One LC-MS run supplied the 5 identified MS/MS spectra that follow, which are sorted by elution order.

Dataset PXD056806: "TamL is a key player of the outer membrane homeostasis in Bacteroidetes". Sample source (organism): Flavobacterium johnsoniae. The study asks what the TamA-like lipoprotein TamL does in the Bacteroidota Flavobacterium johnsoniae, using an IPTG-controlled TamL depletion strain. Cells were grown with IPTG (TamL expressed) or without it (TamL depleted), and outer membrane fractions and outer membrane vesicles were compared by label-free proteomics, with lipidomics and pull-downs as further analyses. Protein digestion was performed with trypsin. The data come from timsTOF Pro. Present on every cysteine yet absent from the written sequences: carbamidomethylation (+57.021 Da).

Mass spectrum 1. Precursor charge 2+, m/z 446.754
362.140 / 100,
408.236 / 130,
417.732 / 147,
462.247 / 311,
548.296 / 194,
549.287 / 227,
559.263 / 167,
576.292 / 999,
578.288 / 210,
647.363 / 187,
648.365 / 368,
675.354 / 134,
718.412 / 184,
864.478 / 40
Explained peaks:
462.247  b4
576.292  b5
675.354  b6
559.263  b5-17
548.296  a5
647.363  a6
Ranking:
  RFSANVAK: 90%

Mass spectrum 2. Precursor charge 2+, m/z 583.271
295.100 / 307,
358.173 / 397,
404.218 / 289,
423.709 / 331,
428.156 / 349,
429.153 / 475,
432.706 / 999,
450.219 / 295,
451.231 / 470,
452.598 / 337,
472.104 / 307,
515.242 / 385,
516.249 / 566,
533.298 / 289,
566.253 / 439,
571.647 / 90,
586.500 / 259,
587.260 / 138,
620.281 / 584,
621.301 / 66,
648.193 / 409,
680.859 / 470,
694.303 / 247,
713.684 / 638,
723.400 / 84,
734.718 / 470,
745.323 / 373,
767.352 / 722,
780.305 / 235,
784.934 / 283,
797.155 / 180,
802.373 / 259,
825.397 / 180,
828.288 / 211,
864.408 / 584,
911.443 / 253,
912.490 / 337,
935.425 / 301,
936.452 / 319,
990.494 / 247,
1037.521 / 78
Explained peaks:
404.218  y4
620.281  y6
767.352  y7
864.408  y8
432.706  y8^2+
515.242  y5-18
423.709  y8-18^2+
Ranking:
  ETAPFSEGAEK: 90%

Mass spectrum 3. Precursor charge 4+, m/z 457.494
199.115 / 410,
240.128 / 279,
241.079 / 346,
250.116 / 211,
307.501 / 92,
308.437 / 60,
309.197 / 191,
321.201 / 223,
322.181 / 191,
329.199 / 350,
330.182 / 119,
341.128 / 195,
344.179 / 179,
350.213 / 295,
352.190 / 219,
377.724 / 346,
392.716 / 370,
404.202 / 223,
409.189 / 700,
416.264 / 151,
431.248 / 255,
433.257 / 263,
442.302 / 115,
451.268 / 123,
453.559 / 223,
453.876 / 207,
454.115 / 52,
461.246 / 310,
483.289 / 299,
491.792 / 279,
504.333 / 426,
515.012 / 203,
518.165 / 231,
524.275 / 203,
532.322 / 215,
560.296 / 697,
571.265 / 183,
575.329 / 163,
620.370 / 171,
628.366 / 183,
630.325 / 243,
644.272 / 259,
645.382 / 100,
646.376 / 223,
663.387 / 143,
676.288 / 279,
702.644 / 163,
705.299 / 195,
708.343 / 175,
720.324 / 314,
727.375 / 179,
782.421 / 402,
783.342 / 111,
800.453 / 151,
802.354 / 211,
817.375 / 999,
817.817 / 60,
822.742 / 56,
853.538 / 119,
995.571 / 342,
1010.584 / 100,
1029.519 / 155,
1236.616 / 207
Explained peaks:
560.296  y4
720.324  y5
817.375  y6
409.189  y6^2+
663.387  b6
800.453  b7
1010.584  b9
461.246  b4-18
645.382  b6-18
782.421  b7-18
Ranking:
  ELVHLAHPLPCTFHR: 90%

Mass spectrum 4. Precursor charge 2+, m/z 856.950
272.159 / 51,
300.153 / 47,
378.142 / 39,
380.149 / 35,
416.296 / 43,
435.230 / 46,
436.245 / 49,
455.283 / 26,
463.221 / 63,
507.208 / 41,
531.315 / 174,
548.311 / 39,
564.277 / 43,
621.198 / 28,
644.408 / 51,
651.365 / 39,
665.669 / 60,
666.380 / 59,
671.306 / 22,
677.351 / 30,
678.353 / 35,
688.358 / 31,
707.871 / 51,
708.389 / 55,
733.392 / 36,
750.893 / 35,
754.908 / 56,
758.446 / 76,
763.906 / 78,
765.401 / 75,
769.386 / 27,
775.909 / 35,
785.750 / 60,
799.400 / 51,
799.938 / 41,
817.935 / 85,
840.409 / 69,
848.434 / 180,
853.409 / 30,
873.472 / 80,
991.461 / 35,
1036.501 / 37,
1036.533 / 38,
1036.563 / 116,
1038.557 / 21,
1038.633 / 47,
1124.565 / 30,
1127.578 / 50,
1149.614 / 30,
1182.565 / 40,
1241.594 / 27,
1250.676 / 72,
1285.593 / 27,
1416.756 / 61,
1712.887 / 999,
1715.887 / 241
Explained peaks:
416.296  y3
531.315  y4
644.408  y5
758.446  y6
873.472  y7
1036.533  y8
1149.614  y9
1250.676  y10
763.906  y12^2+
300.153  b3
463.221  b4
564.277  b5
677.351  b6
840.409  b7
1182.565  b10
754.908  y12-18^2+
272.159  a3
848.434  precursor-17^2+
Ranking:
  DALYTLYDNLDLRK: 99%

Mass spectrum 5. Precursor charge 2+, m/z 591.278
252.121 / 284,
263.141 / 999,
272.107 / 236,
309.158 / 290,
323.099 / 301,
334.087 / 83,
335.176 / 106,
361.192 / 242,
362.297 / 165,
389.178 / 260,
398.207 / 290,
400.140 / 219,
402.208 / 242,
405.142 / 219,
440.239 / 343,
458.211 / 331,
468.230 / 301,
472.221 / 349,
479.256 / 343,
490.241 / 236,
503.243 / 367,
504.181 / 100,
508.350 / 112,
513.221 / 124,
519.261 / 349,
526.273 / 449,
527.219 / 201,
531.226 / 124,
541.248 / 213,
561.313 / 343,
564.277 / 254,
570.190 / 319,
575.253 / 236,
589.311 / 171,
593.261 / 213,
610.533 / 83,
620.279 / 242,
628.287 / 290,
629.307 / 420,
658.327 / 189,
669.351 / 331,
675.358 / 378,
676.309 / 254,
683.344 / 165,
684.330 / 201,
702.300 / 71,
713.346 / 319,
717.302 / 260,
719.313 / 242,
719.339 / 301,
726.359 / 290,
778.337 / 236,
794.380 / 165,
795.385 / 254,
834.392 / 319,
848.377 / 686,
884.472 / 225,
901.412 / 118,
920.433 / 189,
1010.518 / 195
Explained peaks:
263.141  y2
593.261  y6
389.178  b4
490.241  b5
589.311  b6
848.377  b9
575.253  y6-18
472.221  b5-18
658.327  b7-18
901.412  b10-18
361.192  a4
561.313  a6
Ranking:
  SMGITVSGDAPF: 90%